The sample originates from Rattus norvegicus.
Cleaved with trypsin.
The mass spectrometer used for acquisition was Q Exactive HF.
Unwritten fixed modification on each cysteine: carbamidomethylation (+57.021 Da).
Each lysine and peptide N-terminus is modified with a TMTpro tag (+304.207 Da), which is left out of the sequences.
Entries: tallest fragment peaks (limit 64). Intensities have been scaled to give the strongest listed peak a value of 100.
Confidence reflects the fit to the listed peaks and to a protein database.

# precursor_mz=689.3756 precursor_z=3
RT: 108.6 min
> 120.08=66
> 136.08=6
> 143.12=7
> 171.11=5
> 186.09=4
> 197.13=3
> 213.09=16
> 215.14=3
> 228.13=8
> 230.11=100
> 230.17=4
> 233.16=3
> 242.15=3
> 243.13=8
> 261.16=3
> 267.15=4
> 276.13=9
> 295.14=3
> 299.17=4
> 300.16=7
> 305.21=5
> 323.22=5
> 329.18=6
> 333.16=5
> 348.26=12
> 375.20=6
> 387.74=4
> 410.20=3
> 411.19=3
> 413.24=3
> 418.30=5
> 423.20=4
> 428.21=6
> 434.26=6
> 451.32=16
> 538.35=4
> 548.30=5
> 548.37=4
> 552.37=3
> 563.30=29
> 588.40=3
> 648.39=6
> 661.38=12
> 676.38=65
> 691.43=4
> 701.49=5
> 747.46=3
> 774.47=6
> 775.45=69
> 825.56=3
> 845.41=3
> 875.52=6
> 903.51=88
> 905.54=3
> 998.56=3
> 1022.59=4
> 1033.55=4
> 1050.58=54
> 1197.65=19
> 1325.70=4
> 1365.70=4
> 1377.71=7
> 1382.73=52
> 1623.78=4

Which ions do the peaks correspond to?
y2+ (230.11); y3+ (329.18); b1+ (434.26); b2+ (563.30); b3+ (676.38); b4+ (775.45); b5+ (903.51); b6+ (1050.58); b7+ (1197.65); b8+ (1325.70); b9+ (1382.73); y2-NH3+ (213.09); b6-NH3+ (1033.55); b9-NH3+ (1365.70); a3+ (648.39); a4+ (747.46); a5+ (875.52); a6+ (1022.59); internal GL-CO (143.12); internal GL (171.11); internal QG (186.09); internal VP (197.13); internal EI-CO (215.14); internal VQ (228.13); internal EI (243.13); internal FF-CO (267.15); internal QF (276.13); internal FF (295.14); internal QGL (299.17); internal GLE (300.16); internal FQG (333.16); internal VQF (375.20); internal GLEI (413.24); internal QFF (423.20); internal QGLE (428.21); immonium F (120.08); cleaved tag (305.21)

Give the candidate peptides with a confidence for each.
EEIVQFFQGLEIVPN - confident, 99%

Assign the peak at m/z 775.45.
The identity of the m/z 775.45 peak is b4+: the first 4 residues (EEIV), charge 1+.